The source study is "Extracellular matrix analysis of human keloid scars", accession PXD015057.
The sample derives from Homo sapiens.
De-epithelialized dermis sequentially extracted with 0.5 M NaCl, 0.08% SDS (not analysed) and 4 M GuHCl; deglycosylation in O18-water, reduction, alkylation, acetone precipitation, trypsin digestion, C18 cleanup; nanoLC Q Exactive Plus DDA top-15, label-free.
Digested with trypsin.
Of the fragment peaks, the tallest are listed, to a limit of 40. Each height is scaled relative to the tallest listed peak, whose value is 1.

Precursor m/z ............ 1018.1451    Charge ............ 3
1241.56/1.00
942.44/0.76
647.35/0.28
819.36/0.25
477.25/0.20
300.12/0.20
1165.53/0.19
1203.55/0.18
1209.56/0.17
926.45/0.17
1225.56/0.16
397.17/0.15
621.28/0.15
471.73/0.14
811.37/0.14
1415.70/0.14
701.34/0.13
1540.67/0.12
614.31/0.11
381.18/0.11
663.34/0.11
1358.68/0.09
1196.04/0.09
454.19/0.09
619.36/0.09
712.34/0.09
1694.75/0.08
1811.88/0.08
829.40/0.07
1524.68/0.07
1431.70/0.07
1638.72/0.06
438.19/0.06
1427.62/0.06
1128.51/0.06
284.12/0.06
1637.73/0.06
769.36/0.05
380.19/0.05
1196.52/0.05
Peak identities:
614.31  y6
701.34  y7
829.40  y9
942.44  y10
471.73  y10^2+
1128.51  y12
1241.56  y13
621.28  y13^2+
1427.62  y15
1540.67  y16
1637.73  y17
819.36  y17^2+
1694.75  y18
1203.55  y25^2+
647.35  b8
1358.68  b15
1415.70  b16
1811.88  b20
619.36  a8
300.12  int(P[+15.9949]GE)
380.19  int(PGPQ)
397.17  int(PP[+15.9949]GE)
477.25  int(PGPPGA)
Candidate sequences:
1) GLPGPPGAPGPQGFQGPP[+15.9949]GEP[+15.9949]GEP[+15.9949]GASGPMGPR - 0.35
Neutral mass: 3051.413 Da